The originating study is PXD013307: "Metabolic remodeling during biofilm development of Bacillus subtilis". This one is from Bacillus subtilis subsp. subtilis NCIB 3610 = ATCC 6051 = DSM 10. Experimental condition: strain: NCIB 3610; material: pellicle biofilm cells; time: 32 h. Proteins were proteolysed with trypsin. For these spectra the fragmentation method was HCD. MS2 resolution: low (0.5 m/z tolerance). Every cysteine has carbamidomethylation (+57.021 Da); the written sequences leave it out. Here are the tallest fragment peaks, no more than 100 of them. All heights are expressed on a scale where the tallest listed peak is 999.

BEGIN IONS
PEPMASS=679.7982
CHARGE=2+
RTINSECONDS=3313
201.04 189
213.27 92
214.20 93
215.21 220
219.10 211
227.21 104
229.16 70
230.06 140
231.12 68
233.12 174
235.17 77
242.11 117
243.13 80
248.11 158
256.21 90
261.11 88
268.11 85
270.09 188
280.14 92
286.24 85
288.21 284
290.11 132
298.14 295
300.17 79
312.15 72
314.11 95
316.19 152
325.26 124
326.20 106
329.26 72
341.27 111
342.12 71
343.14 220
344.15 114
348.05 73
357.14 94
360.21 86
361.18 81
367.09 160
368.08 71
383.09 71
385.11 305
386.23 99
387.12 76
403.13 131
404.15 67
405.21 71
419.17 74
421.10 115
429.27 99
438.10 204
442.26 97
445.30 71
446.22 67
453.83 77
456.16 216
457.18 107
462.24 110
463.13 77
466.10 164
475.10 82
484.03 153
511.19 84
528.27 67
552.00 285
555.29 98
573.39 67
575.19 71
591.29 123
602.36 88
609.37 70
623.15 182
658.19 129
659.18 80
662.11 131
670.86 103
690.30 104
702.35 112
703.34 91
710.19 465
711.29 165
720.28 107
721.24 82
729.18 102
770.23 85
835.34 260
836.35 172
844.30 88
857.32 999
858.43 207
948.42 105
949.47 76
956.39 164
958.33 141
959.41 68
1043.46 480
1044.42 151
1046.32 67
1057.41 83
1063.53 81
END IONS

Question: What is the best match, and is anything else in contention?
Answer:
1) EWSVFSAMMDR [confident, 99%]

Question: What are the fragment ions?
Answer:
y2+: 290.11
y3+: 421.10
y5+: 623.15
y5++: 312.15
y6+: 710.19
y7+: 857.32
y7++: 429.27
y8+: 956.39
y9+: 1043.46
b2+: 316.19
b3+: 403.13
b2-H2O+: 298.14
b3-H2O+: 385.11
prec-H2O++: 670.86
b3-H2O+ 13C: 386.23
y6+ 13C: 711.29
y7+ 13C: 858.43
y9+ 13C: 1044.42

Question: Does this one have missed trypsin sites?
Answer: No site was missed.

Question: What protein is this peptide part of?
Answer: Putative DNA-binding protein YwzG (ywzG, C0H3S6), residues 93 to 103.